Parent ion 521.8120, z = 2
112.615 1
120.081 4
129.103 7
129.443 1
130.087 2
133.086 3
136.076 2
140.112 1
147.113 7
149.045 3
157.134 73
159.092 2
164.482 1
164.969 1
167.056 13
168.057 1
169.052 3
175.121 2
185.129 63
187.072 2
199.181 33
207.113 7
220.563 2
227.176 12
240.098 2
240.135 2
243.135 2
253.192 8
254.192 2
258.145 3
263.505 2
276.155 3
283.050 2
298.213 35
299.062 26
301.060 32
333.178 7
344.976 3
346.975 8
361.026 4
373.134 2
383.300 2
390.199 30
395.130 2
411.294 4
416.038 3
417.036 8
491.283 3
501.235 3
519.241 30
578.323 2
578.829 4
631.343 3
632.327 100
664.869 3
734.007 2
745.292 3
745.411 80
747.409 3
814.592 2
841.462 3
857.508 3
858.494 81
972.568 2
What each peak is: {"y1+ +K": 147.113, "y2+ +Q[Deamidated]": 276.155, "y3+ +G": 333.178, "y4+ +G": 390.199, "y5+ +E": 519.241, "y6+ +L": 632.327, "y7+ +I": 745.411, "y8+ +L": 858.494, "b2+ +AL": 185.129, "b3+ +L": 298.213, "b4+ +I": 411.294, "y1-H2O+": 129.103, "y1-NH3+": 130.087, "y2-H2O+": 258.145, "y5-H2O+": 501.235, "y8-NH3+": 841.462, "a2+": 157.134, "a4+": 383.300, "int EG": 187.072, "int LL-CO": 199.181, "int LL": 227.176, "int LE": 243.135, "int EGGQ[Deamidated]": 373.134}
Putative peptide: ALLILEGGQ[Deamidated]K (prob. 99%)
Formula: C47H83N11O15
Precursor error: +2.3 ppm
Explained intensity: 76%
Bond coverage: 8 of 9
Protein's organism: Homo sapiens

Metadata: The sample was taken from Homo sapiens. The peptides come from proteins digested with trypsin. The peptide ions were fragmented by HCD.